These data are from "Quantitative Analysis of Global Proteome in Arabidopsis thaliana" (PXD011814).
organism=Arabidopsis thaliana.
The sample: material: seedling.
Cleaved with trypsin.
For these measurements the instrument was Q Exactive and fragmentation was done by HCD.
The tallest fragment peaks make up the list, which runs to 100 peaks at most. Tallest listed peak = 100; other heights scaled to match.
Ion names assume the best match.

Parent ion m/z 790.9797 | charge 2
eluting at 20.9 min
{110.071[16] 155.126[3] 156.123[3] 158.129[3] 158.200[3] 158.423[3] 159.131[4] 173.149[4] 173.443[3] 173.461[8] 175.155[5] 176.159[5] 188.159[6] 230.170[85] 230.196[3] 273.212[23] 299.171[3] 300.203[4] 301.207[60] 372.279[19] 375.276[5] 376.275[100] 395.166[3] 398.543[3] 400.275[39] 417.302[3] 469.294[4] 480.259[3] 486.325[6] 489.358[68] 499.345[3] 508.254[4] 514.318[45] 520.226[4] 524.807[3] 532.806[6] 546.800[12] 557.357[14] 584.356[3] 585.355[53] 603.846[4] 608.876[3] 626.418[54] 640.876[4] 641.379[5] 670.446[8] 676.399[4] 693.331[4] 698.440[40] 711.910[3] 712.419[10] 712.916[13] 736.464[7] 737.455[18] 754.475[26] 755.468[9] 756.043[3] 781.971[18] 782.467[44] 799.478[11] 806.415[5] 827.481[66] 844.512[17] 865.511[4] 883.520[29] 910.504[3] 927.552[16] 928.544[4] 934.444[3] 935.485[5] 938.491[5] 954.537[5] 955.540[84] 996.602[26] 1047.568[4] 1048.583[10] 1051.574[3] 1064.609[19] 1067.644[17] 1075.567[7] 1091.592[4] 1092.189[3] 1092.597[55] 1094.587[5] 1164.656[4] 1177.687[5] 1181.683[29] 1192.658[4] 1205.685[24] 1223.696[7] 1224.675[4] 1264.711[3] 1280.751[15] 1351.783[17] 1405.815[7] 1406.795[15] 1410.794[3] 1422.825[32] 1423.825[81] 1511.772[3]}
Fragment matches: 376.28 = y1, 489.36 = y2, 626.42 = y3, 754.48 = y4, 883.52 = y5, 996.60 = y6, 1067.64 = y7, 1181.68 = y8, 1280.75 = y9, 640.88 = y9++, 301.21 = b1, 400.28 = b2, 514.32 = b3, 585.36 = b4, 698.44 = b5, 827.48 = b6, 955.54 = b7, 1092.60 = b8, 546.80 = b8++, 1205.69 = b9, 736.46 = y4-H2O, 737.46 = y4-NH3, 865.51 = y5-H2O, 1164.66 = y8-NH3, 1075.57 = b8-NH3, 273.21 = a1, 372.28 = a2, 486.33 = a3, 557.36 = a4, 670.45 = a5, 1064.61 = a8, 1177.69 = a9, 781.97 = precursor-H2O++, 782.47 = precursor-NH3++, 299.17 = internal NAL, 395.17 = internal EQH, 508.25 = internal LEQH, 110.07 = immonium H, 230.17 = cleaved tag, 641.38 = y9++ iso1
Call: (+229.16)-AVNALEQHIK(+229.16) (99%)
Modified residues: a TMT 6/10/11-plex tag on the N-terminus and a TMT 6/10/11-plex tag on K10 | Chemical formula: C65[13C]8H123N17[15N]2O19 | Precursor mass error: -0.2 ppm | Matched intensity: 73% | Bond coverage: 9 of 9 | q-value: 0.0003 | Neutral mass: 1579.945 Da